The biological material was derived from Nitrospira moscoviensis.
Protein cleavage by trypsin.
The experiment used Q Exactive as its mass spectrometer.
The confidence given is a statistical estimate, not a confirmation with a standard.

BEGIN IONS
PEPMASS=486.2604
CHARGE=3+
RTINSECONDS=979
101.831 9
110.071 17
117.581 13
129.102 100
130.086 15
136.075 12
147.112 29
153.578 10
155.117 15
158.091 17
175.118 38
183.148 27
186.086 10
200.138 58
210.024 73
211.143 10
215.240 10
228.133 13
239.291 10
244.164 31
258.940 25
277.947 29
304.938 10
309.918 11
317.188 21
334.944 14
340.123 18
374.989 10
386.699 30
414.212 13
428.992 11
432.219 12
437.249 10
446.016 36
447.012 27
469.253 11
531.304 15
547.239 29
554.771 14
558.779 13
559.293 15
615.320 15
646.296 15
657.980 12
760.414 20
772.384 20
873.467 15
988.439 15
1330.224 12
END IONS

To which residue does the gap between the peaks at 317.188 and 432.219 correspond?
The gap equals 115.031 and corresponds to aspartate (D), which has a residue mass of 115.027.

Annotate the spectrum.
175.118 y1, 317.188 y3, 432.219 y4, 547.239 y5, 772.384 y7, 386.699 y7²⁺, 988.439 y9, 558.779 y10²⁺, 615.320 y11²⁺, 228.133 b2, 158.091 y1-NH3, 414.212 y4-H2O, 200.138 a2

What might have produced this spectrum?
* NLLKSEPKDDAAR, probability 99%

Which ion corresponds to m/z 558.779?
mz=558.779; ion=y10²⁺; description=the last 10 residues (KSEPKDDAAR), charge 2+

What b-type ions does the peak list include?
b2.

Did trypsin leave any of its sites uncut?
The peptide has 2, after K4 and K8.